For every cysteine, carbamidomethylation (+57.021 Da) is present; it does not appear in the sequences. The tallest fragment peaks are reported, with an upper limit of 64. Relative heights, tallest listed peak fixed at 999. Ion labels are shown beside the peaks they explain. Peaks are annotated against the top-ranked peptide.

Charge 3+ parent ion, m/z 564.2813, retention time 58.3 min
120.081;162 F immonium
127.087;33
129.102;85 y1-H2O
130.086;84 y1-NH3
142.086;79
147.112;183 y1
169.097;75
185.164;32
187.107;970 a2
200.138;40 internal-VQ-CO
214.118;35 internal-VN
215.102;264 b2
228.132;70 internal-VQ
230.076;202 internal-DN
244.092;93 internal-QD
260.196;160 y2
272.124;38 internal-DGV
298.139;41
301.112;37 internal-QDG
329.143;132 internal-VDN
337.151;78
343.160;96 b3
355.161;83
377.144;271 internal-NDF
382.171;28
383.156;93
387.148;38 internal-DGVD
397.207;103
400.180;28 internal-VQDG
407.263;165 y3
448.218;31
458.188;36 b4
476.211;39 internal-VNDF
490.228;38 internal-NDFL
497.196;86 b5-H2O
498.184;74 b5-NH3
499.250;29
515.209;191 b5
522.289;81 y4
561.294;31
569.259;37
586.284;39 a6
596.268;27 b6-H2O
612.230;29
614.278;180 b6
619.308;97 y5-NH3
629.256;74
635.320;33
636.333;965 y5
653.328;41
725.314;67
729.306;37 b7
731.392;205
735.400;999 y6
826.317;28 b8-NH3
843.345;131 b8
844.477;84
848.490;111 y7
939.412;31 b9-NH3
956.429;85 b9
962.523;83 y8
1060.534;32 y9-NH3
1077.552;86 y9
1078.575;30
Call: DVQDGVDNLVNDFLK, very high
Molecular formula: C73H115N19O27; Intensity explained: 83%; Backbone bonds with an ion: 13 of 14; Taxon: Nezara viridula; Measured neutral mass: 1689.822 Da

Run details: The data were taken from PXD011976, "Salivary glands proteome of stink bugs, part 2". The sample comes from Nezara viridula. Sample details: material: salivary glands; sex and stage: mature female; extract: soluble protein extract, trypsin digest. The protein sample was treated with trypsin for digestion. Acquisition instrument: Q Exactive Plus.